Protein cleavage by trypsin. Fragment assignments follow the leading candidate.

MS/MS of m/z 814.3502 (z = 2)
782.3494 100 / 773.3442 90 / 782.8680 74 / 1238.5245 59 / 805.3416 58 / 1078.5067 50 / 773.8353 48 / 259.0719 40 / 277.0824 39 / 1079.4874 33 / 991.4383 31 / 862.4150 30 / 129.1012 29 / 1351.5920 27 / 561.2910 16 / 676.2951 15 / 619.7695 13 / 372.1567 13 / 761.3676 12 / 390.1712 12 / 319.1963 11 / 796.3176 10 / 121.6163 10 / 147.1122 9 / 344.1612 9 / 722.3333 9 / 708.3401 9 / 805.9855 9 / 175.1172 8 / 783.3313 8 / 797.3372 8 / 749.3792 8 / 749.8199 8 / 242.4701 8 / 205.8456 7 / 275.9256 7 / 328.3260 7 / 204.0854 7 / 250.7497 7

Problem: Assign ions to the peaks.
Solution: 129.10 [y1-H2O], 147.11 [y1], 259.07 [b2-H2O], 277.08 [b2], 372.16 [b3-H2O], 390.17 [b3], 561.29 [y4], 619.77 [y10^2], 676.30 [y11^2], 749.82 [y12^2], 761.37 [y6], 805.34 [precursor-H2O^2], 862.42 [y7], 1078.51 [y9], 1238.52 [y10], 1351.59 [y11]

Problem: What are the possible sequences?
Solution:
- EM(ox)IC(cam)SETAEEREK: firm